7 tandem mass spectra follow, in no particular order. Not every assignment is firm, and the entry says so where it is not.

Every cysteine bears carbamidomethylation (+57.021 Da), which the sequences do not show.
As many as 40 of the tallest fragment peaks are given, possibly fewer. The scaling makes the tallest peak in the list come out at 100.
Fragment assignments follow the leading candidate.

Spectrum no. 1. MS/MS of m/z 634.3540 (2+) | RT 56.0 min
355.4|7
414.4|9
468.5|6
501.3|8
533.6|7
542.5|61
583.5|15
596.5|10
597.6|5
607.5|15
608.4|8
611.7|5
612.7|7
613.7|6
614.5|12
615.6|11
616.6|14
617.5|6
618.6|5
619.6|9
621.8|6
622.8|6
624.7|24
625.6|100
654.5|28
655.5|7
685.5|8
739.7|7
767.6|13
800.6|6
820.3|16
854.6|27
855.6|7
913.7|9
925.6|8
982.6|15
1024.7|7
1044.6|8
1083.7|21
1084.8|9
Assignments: {"y3+": 355.4, "b5+": 414.4, "y4+": 468.5, "b6+": 501.3, "y11-H2O++": 533.6, "y11++": 542.5, "y5+": 583.5, "b7-H2O+": 596.5, "b7+": 614.5, "prec-H2O++": 625.6, "y6+": 654.5, "y6+ M+1": 655.5, "b8+": 685.5, "y7+": 767.6, "b9+": 800.6, "y8+": 854.6, "y8+ M+1": 855.6, "b10+": 913.7, "y9+": 925.6, "y10+": 982.6, "b11+": 1044.6, "y11+": 1083.7, "y11+ M+1": 1084.8}
Ranked matches:
1. AITGASLADIMAK[+6.0201]	99%
Organism: Homo sapiens | Stretches of unproven order: A1-I2, A12-K13

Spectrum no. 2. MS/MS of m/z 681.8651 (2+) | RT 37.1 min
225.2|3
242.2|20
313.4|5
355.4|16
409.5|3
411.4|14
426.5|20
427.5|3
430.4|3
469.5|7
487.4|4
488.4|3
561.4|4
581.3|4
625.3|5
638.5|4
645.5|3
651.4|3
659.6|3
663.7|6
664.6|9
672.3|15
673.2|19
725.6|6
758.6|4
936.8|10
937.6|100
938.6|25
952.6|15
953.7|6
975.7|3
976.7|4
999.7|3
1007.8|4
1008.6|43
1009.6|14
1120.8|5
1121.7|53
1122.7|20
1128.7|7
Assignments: {"b2-NH3+": 225.2, "b2+": 242.2, "b3+": 355.4, "b4-NH3+": 409.5, "y3+": 411.4, "b4+": 426.5, "b4+ M+1": 427.5, "y9++": 469.5, "y11++": 561.4, "prec-H2O++": 673.2, "y9+": 937.6, "y9+ M+1": 938.6, "b10+": 952.6, "b10+ M+1": 953.7, "y10+": 1008.6, "y10+ M+1": 1009.6, "y11+": 1121.7, "y11+ M+1": 1122.7}
Ranked matches:
1. IQIAPDSGGLPER[+10.0083]	99%
Organism: Homo sapiens | Stretches of unproven order: I1-Q2, P5-L10, P11-R13

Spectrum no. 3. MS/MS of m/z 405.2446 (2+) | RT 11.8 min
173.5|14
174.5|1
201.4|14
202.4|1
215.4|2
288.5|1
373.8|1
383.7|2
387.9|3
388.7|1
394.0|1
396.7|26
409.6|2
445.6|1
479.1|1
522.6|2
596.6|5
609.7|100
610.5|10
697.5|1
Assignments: {"a2+": 173.5, "b2+": 201.4, "prec-H2O++": 396.7, "y5+": 409.6, "y7+": 609.7}
Ranked matches:
1. TVSLGAGAK[+6.0201]	35%

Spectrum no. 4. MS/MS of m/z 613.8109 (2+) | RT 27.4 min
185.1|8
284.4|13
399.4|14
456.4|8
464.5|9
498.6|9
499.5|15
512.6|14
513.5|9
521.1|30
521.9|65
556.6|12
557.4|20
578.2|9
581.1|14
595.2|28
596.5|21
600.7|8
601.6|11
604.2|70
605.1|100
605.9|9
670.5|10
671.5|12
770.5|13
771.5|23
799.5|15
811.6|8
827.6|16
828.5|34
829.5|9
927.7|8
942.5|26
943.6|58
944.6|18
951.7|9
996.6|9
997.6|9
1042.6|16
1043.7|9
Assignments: {"y1+": 185.1, "y8++": 464.5, "y9++": 521.1, "y5+": 557.4, "prec-H2O++": 605.1, "b6+": 670.5, "y6+": 671.5, "y7+": 799.5, "y8+": 927.7, "b10+": 1042.6, "b10+ M+1": 1043.7}
Ranked matches:
1. DALQQNPGAFR[+10.0083]	99%
Stretches of unproven order: D1-A2, P7-F10

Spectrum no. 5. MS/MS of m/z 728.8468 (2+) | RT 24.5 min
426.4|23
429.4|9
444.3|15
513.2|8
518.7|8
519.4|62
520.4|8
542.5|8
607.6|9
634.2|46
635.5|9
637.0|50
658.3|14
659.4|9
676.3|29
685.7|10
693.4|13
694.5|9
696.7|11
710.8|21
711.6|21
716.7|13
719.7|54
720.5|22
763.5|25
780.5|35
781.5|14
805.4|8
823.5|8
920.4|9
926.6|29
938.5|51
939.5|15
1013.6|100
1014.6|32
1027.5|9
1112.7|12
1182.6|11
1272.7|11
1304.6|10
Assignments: {"b5-H2O+": 426.4, "b5+": 444.3, "b6-H2O+": 513.2, "y5+": 519.4, "y5+ M+1": 520.4, "y11++": 607.6, "prec-H2O++": 719.7, "y7+": 763.5, "b8-H2O+": 805.4, "b8+": 823.5, "b9-H2O+": 920.4, "y8+": 926.6, "b9+": 938.5, "b9+ M+1": 939.5, "y9+": 1013.6, "y9+ M+1": 1014.6, "y10+": 1112.7, "b13+": 1304.6}
Ranked matches:
1. GDATVSYEDPPTAK[+6.0201]	99%
Organism: Homo sapiens | Stretches of unproven order: G1-A3, P10-A13

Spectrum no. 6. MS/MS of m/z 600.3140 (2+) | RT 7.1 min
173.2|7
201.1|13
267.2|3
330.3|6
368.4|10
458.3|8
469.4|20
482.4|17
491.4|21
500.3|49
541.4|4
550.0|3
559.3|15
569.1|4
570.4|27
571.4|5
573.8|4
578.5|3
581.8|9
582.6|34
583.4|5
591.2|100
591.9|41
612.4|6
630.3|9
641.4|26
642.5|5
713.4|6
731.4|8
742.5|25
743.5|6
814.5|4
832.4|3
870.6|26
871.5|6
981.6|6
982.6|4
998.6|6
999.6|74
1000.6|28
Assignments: {"a2+": 173.2, "b2+": 201.1, "y2+": 267.2, "b3+": 330.3, "y3+": 368.4, "b4+": 458.3, "y4+": 469.4, "y9-H2O++": 491.4, "y9++": 500.3, "b5-H2O+": 541.4, "y10++": 550.0, "b5+": 559.3, "y5+": 570.4, "y5+ M+1": 571.4, "prec-H2O++": 591.2, "b6-H2O+": 612.4, "b6+": 630.3, "y6+": 641.4, "y6+ M+1": 642.5, "b7-H2O+": 713.4, "b7+": 731.4, "y7+": 742.5, "y7+ M+1": 743.5, "b8-H2O+": 814.5, "b8+": 832.4, "y8+": 870.6, "y8+ M+1": 871.5, "y9-H2O+": 981.6, "y9+": 999.6, "y9+ M+1": 1000.6}
Ranked matches:
1. TVEQTATTTNK[+6.0201]	99%
Organism: Homo sapiens | Stretches of unproven order: N10-K11

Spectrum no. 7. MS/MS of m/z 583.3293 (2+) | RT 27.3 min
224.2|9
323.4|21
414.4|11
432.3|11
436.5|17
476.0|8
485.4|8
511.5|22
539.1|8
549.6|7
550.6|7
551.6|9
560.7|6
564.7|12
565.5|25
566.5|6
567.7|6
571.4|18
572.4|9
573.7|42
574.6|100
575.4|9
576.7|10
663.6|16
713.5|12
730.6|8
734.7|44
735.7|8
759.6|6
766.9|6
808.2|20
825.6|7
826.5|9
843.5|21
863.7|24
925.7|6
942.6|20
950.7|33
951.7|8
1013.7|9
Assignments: {"y2+": 224.2, "y3+": 323.4, "b5-H2O+": 414.4, "b5+": 432.3, "y4+": 436.5, "y9++": 476.0, "b6-H2O+": 485.4, "y10++": 511.5, "y5+": 549.6, "prec-H2O++": 574.6, "y6+": 663.6, "b8-NH3+": 713.5, "b8+": 730.6, "y7+": 734.7, "y7+ M+1": 735.7, "b9-H2O+": 825.6, "b9-NH3+": 826.5, "b9+": 843.5, "y8+": 863.7, "b10-NH3+": 925.7, "b10+": 942.6, "y9+": 950.7, "y9+ M+1": 951.7, "b11+": 1013.7}
Ranked matches:
1. SGASEANLIVAK[+6.0201]	99%
Organism: Homo sapiens | Stretches of unproven order: S1-G2

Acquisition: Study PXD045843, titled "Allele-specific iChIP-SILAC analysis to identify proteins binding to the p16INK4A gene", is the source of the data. Sample: Homo sapiens. Insertional ChIP (iChIP) was used to identify proteins binding to the p16INK4A gene in the human colon cancer cell line HCT116. A LexA-binding element was knocked into the p16INK4A promoter, a 3xFLAG-tagged LexA DNA-binding domain was expressed, and heavy and light SILAC-labelled cells were mixed, immunoprecipitated with anti-FLAG and analysed by LC-MS/MS. SILAC heavy/light cells mixed, anti-FLAG iChIP, short SDS-PAGE cut into 6 gel pieces, in-gel trypsin digestion; nano-LC C18 reversed phase on LTQ Orbitrap Velos. Sample conditions: strain: HCT116; material: cells; treatment: anti-FLAG immunoprecipitation (iChIP of p16INK4A locus). For digestion, trypsin was used. Spectra from LTQ Orbitrap Velos, fragmentation method CID. Low-resolution MS/MS; allow 0.5 m/z on fragment masses.